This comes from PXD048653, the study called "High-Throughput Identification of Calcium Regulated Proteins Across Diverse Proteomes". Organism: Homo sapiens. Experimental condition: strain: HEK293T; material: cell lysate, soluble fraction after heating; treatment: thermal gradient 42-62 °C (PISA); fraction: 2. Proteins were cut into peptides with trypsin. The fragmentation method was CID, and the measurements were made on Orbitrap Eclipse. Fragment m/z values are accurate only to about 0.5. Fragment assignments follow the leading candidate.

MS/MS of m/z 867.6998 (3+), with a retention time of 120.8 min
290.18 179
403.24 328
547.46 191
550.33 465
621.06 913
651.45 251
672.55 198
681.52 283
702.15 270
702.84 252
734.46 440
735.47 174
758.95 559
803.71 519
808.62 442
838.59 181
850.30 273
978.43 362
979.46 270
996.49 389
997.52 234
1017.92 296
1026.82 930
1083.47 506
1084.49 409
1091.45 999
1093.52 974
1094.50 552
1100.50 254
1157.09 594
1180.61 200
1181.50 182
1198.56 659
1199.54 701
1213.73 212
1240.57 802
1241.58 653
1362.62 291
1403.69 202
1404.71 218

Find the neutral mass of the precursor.
Neutral mass: 2600.078 Da; formula: (m/z − 1.00728) × 3.

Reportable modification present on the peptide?
Yes, a TMTpro tag on the N-terminus.

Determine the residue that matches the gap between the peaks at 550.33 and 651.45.
Spacing 101.12 -> threonine (T), residue mass 101.05.

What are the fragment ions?
290.18 [y2 +DR], 403.24 [y3 +L], 550.33 [y4 +F], 651.45 [y5 +T], 996.49 [y8 +DDD], 1083.47 [y9 +S], 1198.56 [y10 +D], 681.52 [y11++ +Y], 734.46 [b3 +[TMTpro]-NWE], 978.43 [b5 +DE], 1093.52 [b6 +D], 547.46 [b6++], 1240.57 [b7 +F], 1403.69 [b8 +Y], 803.71 [b10++ +DS], 1026.82 [b14++], 672.55 [y11-H2O++], 735.47 [b3 M+1], 997.52 [y8 M+1], 1084.49 [y9 M+1], 1094.50 [b6 M+1], 1241.58 [b7 M+1], 1404.71 [b8 M+1]

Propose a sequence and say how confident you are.
* [TMTpro]-NWEDEDFYDSDDDTFLDR: 99%

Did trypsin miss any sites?
No missed sites.

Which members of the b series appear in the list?
b3, b5, b6, b7, b8, b10 and b14.

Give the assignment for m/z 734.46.
At m/z 734.46: b3, corresponding to the first 3 residues (NWE), charge 1+.

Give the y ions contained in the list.
y2, y3, y4, y5, y8, y9, y10 and y11.